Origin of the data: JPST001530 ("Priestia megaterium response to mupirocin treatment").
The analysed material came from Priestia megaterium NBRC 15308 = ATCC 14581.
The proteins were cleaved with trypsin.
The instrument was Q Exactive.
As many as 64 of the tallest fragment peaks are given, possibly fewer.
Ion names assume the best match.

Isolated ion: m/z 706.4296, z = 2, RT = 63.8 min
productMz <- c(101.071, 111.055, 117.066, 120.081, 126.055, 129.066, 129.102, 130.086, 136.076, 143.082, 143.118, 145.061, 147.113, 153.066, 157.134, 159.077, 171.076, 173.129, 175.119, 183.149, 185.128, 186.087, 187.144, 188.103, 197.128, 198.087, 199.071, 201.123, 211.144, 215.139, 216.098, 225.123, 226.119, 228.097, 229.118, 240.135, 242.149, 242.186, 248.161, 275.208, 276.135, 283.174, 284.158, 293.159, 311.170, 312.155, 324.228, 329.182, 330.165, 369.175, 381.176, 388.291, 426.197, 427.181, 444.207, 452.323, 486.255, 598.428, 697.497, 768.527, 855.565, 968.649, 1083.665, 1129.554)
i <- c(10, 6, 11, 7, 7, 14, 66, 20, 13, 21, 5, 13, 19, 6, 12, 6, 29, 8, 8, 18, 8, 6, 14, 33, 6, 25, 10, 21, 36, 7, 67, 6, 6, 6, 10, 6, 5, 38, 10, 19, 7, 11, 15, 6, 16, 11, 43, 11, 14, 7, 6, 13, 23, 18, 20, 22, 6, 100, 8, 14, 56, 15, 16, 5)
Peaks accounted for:
147.11: y(1) +K
275.21: y(2) +K
388.29: y(3) +L
598.43: y(5) +PI
697.50: y(6) +V
768.53: y(7) +A
855.57: y(8) +S
968.65: y(9) +I
216.10: b(2) +NT
329.18: b(3) +L
444.21: b(4) +D
129.10: y(1)-H2O
130.09: y(1)-NH3
198.09: b(2)-H2O
199.07: b(2)-NH3
311.17: b(3)-H2O
312.16: b(3)-NH3
426.20: b(4)-H2O
427.18: b(4)-NH3
188.10: a(2)
159.08: SA internal
173.13: IS-CO internal
183.15: PI-CO internal
187.14: TL-CO internal
197.13: VP internal
201.12: IS internal
211.14: PI internal
215.14: TL internal
229.12: LD internal
242.19: LK internal
324.23: PIL internal
330.17: TLD internal
452.32: PILK internal
Call: NTLDISAVPILKK, almost certain, 99%
PTMs: none
Elemental formula: C64H114N16O19
Calculated monoisotopic mass: 1410.8446 Da
Intensity explained: 73%
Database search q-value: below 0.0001
Precursor neutral mass: 1410.845 Da